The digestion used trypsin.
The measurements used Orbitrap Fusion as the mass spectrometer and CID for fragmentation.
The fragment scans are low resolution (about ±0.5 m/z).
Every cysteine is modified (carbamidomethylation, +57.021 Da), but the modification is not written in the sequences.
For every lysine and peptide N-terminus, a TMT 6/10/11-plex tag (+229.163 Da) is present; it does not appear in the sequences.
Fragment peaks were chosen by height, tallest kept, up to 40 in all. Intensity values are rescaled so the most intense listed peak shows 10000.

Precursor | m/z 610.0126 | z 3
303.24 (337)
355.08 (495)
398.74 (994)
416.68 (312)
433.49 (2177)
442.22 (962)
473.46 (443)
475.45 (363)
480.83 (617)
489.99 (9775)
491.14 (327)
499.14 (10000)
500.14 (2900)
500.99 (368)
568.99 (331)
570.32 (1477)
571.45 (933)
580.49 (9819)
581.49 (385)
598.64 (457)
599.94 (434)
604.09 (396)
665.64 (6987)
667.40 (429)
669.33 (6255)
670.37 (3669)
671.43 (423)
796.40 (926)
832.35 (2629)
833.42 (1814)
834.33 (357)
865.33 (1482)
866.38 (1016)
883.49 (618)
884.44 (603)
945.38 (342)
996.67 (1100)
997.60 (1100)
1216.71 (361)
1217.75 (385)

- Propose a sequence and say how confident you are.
  #1 ILNPESLYGIPVFH (firm, 99%)

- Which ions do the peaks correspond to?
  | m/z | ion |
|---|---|
| 499.14 | y4+ |
| 669.33 | y6+ |
| 832.35 | y7+ |
| 416.68 | y7++ |
| 945.38 | y8+ |
| 473.46 | y8++ |
| 570.32 | b3+ |
| 667.40 | b4+ |
| 796.40 | b5+ |
| 398.74 | b5++ |
| 883.49 | b6+ |
| 442.22 | b6++ |
| 996.67 | b7+ |
| 580.49 | b8++ |
| 1216.71 | b9+ |
| 665.64 | b10++ |
| 489.99 | b7-H2O++ |
| 599.94 | b9-H2O++ |
| 604.09 | precursor-H2O+++ |
| 500.14 | y4+ iso1 |
| 833.42 | y7+ iso1 |

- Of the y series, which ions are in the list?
  y4, y6, y7 and y8.